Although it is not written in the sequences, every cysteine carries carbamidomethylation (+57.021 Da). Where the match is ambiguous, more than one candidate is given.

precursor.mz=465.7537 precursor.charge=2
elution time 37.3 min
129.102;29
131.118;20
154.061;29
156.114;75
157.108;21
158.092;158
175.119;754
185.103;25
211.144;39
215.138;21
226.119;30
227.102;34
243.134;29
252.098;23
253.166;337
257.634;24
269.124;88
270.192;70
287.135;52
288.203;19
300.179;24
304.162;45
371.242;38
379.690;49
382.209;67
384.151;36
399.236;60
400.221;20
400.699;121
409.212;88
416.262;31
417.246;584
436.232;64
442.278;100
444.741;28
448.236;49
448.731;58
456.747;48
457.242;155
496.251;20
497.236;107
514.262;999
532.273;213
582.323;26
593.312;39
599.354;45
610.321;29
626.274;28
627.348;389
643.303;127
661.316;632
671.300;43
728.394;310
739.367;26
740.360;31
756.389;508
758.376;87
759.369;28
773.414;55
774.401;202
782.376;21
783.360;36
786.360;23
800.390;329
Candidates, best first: {"LREDLER": 0.99}
Molecular formula: C38H67N13O14
Intensity explained: 81%
Backbone bonds with an ion: 6 of 6
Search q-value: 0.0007
Observed mass: 929.493 Da
Order not shown by the fragments: none
Assignments: 175.119 y1 | 304.162 y2 | 417.246 y3 | 532.273 y4 | 661.316 y5 | 409.212 y6++ | 270.192 b2 | 399.236 b3 | 514.262 b4 | 257.634 b4++ | 627.348 b5 | 756.389 b6 | 157.108 y1-H2O | 158.092 y1-NH3 | 287.135 y2-NH3 | 400.221 y3-NH3 | 643.303 y5-H2O | 800.390 y6-NH3 | 400.699 y6-NH3++ | 253.166 b2-NH3 | 382.209 b3-NH3 | 496.251 b4-H2O | 497.236 b4-NH3 | 610.321 b5-NH3 | 739.367 b6-NH3 | 371.242 a3 | 599.354 a5 | 728.394 a6 | 456.747 precursor-H2O++ | 457.242 precursor-NH3++ | 215.138 int(LE-CO) | 243.134 int(LE)

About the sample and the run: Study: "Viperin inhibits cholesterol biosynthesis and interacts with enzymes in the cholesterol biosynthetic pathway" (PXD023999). Source organism: Homo sapiens. The sample: strain: HEK293T; material: cells; genotype: 3x-FLAG empty vector; treatment: anti-FLAG pull-down; extract: anti-FLAG immunoprecipitation. Enzyme used for proteolysis: trypsin. The spectra come from Orbitrap Fusion, and fragmentation was by HCD.